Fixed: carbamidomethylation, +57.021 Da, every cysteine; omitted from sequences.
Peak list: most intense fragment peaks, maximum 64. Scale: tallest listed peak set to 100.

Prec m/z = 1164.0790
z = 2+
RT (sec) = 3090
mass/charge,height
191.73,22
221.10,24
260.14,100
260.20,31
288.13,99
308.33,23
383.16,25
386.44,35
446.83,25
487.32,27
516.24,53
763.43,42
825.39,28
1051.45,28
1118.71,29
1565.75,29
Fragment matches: 260.20 (y2 +IK) | 487.32 (y4 +NL) | 763.43 (y6 +FE) | 288.13 (b2 +(+26)-NF) | 516.24 (b4 +ID) | 825.39 (b7 +AHT) | 260.14 (a2)
Best hit: (+26)-NFIDAHTFTTYNLFENLIK
Confidence in the match: tentative

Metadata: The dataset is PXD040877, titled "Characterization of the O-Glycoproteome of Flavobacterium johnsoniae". The sample was obtained from Flavobacterium johnsoniae UW101. Sample details: strain: UW101; material: soluble fraction; extract: SDS-PAGE gel bands, trypsin digest. The proteins had been digested by trypsin. MS used: Orbitrap Fusion Lumos.